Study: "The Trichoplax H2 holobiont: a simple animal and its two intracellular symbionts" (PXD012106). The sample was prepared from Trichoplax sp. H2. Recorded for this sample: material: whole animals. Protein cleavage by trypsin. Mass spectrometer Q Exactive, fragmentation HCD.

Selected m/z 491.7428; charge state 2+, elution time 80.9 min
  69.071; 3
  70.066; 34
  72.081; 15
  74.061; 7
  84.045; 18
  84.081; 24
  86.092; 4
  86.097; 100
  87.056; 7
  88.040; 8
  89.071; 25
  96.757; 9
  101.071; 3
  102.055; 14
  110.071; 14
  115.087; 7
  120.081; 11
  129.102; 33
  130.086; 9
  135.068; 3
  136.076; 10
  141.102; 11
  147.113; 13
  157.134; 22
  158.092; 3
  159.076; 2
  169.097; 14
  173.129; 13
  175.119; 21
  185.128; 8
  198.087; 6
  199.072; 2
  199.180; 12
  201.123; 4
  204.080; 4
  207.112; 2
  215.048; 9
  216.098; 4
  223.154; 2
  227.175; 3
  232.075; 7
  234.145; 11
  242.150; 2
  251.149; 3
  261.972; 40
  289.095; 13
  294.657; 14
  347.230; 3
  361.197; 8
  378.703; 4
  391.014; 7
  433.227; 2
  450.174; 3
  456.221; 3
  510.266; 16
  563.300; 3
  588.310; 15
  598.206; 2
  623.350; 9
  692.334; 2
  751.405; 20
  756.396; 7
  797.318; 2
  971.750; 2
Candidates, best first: {"AC(+57.02)GAIFTSR": "99%"}
Elemental formula: C41H67N13O13S
Calculated mass: 981.4702 Da
Precursor mass error: +0.9 ppm
Matched intensity: 30%
Cleavages seen: 6 of 8
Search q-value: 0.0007
Precursor neutral mass: 981.471 Da
Order not fixed by the main ion series: F6-S8
Matched peaks:
  74.061 imm(T)
  86.097 imm(L/I)
  120.081 imm(F)
  158.092 y_1-NH3
  175.119 y_1
  204.080 a_2
  232.075 b_2
  242.150 GAI internal
  289.095 b_3
  456.221 y_8++
  510.266 y_4
  623.350 y_5
  751.405 y_7